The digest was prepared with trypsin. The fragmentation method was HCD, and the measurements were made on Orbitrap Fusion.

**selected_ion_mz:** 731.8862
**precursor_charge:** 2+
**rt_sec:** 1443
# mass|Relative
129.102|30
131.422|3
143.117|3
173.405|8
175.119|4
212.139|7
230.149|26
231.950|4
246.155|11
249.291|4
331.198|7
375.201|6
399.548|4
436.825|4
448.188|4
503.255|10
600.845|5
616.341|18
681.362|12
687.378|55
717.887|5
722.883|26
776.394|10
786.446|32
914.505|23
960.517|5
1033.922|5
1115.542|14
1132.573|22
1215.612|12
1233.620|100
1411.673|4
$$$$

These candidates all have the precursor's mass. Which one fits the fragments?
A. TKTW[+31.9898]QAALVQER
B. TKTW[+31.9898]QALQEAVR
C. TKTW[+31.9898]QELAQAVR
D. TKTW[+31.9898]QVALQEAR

D (TKTW[+31.9898]QVALQEAR).

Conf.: 90%
Annotated peaks: 175.119 is y1+; 212.139 is b2-H2O+; 230.149 is b2+; 246.155 is y2+; 331.198 is b3+; 375.201 is y3+; 503.255 is y4+; 616.341 is y5+; 681.362 is y11++; 687.378 is y6+; 722.883 is p-H2O++; 776.394 is b6+; 786.446 is y7+; 914.505 is y8+; 960.517 is b8+; 1115.542 is y9-NH3+; 1132.573 is y9+; 1215.612 is y10-H2O+; 1233.620 is y10+